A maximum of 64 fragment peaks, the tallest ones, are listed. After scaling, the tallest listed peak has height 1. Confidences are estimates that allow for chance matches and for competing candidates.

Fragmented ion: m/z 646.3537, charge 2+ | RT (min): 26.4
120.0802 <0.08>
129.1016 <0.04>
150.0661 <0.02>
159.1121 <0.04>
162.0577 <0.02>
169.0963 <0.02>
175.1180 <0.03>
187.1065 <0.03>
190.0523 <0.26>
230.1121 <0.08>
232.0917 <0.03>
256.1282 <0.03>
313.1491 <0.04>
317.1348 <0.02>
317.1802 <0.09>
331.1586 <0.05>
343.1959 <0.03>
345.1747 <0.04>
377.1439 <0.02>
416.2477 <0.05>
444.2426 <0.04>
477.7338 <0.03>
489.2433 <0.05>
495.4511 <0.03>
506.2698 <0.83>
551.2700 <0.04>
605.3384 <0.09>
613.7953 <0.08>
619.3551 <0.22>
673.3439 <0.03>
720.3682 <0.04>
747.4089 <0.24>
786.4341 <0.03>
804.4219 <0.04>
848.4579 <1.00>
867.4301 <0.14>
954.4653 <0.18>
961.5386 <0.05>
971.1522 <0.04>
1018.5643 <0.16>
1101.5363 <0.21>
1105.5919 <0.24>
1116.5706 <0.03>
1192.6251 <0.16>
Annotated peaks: y1 +R at 175.1180, y4 +PFS at 506.2698, y5 +I at 619.3551, y6 +Q at 747.4089, y7 +T at 848.4579, y8 +I at 961.5386, y9 +G at 1018.5643, y10 +S at 1105.5919, y11 +S at 1192.6251, b2 +VS at 187.1065, b4 +SG at 331.1586, b5 +I at 444.2426, b7 +TQ at 673.3439, b8 +I at 786.4341, y4-17 at 489.2433, b2-18 at 169.0963, b3-18 at 256.1282, b4-18 at 313.1491, a2 at 159.1121, a5 at 416.2477, int(TQ) at 230.1121, int(SSG) at 232.0917, int(ITQ) at 343.1959, int(SSGI) at 345.1747, Imm-F at 120.0802
Likeliest peptide: VSSGITQIPFSR (prob. 99%)
Modified residues: none
Calculated mass: 1290.6932 Da
Precursor mass error: -0.3 ppm
Share of listed intensity explained: 72%
From protein: Ribosome biogenesis protein ERB1 (SS50377_11973, V6LTL6)
Protein positions: 545-556
Taxon: Spironucleus salmonicida
Neutral mass: 1290.693 Da
Residues the ladder does not order: P9-S11

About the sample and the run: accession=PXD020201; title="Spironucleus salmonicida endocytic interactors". Source species: Spironucleus salmonicida. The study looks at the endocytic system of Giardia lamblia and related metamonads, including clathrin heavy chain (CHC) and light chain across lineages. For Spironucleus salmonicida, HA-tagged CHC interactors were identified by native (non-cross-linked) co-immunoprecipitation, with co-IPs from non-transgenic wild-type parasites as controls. The sample: extract: native anti-HA co-immunoprecipitation eluate. Digest: trypsin. Acquired on Orbitrap Fusion Lumos.